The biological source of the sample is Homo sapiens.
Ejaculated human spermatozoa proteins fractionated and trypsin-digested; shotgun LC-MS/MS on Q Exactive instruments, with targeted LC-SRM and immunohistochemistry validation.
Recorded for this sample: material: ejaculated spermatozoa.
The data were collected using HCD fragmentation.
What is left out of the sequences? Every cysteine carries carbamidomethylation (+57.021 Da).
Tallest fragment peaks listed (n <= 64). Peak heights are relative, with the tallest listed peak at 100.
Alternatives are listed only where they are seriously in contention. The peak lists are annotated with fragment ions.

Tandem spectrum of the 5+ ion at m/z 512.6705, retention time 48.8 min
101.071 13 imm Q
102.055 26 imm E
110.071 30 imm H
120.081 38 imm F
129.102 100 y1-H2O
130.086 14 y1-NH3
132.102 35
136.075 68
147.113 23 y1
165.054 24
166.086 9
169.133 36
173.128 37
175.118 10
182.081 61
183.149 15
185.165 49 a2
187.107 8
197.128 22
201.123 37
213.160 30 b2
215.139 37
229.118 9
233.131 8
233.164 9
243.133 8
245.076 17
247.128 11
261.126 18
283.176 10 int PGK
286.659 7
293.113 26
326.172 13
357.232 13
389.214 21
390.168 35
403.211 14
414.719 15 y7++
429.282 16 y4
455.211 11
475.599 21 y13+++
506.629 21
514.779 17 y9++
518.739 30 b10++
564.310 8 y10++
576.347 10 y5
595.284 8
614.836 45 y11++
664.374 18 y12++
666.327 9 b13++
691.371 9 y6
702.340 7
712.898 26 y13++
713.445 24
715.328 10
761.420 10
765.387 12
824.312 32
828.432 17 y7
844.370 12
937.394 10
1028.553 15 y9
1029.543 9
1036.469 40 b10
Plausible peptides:
1. VLEAHDAQGDVPVTVTVHDFPGKK, 0.99
Modified residues: none
Formula: C114H179N31O36
Backbone bonds with an ion: 12 of 23
Observed mass: 2558.316 Da